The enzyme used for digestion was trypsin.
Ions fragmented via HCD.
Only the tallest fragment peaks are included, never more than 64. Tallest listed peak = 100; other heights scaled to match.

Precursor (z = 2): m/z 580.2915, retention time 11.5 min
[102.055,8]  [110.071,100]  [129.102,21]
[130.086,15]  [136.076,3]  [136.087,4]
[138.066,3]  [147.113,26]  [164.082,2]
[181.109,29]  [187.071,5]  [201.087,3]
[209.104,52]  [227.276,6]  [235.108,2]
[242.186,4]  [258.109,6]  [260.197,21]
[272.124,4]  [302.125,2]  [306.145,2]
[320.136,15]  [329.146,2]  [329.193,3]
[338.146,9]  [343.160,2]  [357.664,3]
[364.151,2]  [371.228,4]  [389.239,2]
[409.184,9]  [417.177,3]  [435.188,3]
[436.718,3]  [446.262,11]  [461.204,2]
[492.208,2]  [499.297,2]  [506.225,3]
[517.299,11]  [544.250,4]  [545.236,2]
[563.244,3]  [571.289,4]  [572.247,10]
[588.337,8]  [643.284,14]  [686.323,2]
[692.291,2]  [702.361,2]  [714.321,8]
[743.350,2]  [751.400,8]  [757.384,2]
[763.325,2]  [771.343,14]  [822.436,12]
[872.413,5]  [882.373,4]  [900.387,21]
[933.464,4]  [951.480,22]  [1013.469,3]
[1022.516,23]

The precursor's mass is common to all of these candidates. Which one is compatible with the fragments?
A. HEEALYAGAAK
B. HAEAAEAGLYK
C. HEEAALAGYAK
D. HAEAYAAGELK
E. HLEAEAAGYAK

D, which is HAEAYAAGELK.

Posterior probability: 0.99
Interpreted peaks: 102.055 E immonium; 110.071 H immonium; 129.102 y(1)-H2O; 130.086 y(1)-NH3; 136.076 Y immonium; 147.113 y(1); 181.109 a(2); 187.071 internal GE; 201.087 internal AE; 209.104 b(2); 235.108 internal AY; 242.186 y(2)-H2O; 258.109 internal AGE; 260.197 y(2); 272.124 internal AEA; 306.145 internal AYA; 320.136 b(3)-H2O; 329.146 internal AAGE; 338.146 b(3); 357.664 b(7)++; 364.151 internal EAY; 371.228 y(3)-H2O; 389.239 y(3); 409.184 b(4); 435.188 internal AEAY; 446.262 y(4); 517.299 y(5); 544.250 a(5); 571.289 p-H2O++; 572.247 b(5); 588.337 y(6); 643.284 b(6); 686.323 a(7); 714.321 b(7); 743.350 a(8); 751.400 y(7); 771.343 b(8); 822.436 y(8); 882.373 b(9)-H2O; 900.387 b(9); 933.464 y(9)-H2O; 951.480 y(9); 1013.469 b(10); 1022.516 y(10)